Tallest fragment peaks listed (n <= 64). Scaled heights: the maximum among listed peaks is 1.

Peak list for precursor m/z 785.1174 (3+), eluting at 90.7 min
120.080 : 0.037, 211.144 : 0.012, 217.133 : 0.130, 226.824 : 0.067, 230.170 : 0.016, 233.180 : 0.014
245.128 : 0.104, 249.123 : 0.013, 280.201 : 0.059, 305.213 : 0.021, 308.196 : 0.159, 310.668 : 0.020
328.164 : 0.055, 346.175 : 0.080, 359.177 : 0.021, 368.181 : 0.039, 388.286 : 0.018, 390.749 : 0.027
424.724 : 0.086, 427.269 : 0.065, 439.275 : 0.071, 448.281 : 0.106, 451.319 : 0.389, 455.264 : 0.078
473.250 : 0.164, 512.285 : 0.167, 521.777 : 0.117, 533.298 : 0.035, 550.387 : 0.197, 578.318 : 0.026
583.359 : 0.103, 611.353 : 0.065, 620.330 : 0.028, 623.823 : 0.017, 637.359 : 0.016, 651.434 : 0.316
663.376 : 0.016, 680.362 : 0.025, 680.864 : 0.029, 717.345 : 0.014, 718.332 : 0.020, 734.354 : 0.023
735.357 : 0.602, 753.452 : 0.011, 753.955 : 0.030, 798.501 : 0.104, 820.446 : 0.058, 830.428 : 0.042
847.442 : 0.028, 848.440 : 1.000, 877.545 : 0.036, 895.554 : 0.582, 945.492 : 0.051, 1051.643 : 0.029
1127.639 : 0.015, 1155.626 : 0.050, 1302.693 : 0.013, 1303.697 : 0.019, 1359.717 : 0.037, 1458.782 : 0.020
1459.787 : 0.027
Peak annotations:
| m/z | ion |
|---|---|
| 451.319 | y1+ +K(+304.21) |
| 550.387 | y2+ +V |
| 651.434 | y3+ +T |
| 798.501 | y4+ +F |
| 895.554 | y5+ +P |
| 448.281 | y5++ |
| 1051.643 | y7+ +GV |
| 753.452 | y11++ |
| 533.298 | b2+ +(+304.21)-NN |
| 620.330 | b3+ +S |
| 735.357 | b4+ +D |
| 848.440 | b5+ +L |
| 945.492 | b6+ +P |
| 1155.626 | b8+ +PL |
| 1302.693 | b9+ +F |
| 1359.717 | b10+ +G |
| 1458.782 | b11+ +V |
| 390.749 | y4-H2O++ |
| 877.545 | y5-H2O+ |
| 439.275 | y5-H2O++ |
| 717.345 | b4-H2O+ |
| 718.332 | b4-NH3+ |
| 830.428 | b5-H2O+ |
| 820.446 | a5+ |
| 1127.639 | a8+ |
| 211.144 | int(LP) |
| 217.133 | int(PF-CO) |
| 245.128 | int(PF) |
| 249.123 | int(FT) |
| 308.196 | int(LPP) |
| 328.164 | int(PFT-H2O) |
| 346.175 | int(PFT) |
| 455.264 | int(PPLF) |
| 512.285 | int(PPLFG) |
| 611.353 | int(PPLFGV) |
| 120.080 | F immonium |
| 305.213 | intact tag |
| 1303.697 | b9+ isotope |
| 1459.787 | b11+ isotope |
Possible identities:
1. (+304.21)-NNSDLPPLFGVPFTVK(+304.21)	0.99
Formula: C98[13C]14H175N21[15N]4O29
Mass error: -1.5 ppm
Matched intensity: 83%
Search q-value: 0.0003
Source protein: Putative amidase (Bd2708, Q6MJR1)
Protein positions: 66-81
Organism: Bdellovibrio bacteriovorus
Order not fixed by the main ion series: N1-N2, P7-L8

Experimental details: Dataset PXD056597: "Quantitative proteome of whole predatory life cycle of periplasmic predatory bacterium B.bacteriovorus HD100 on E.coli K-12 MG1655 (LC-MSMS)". Species of origin: Bdellovibrio bacteriovorus HD100. The protease here was trypsin. Acquisition instrument: Orbitrap Fusion Lumos.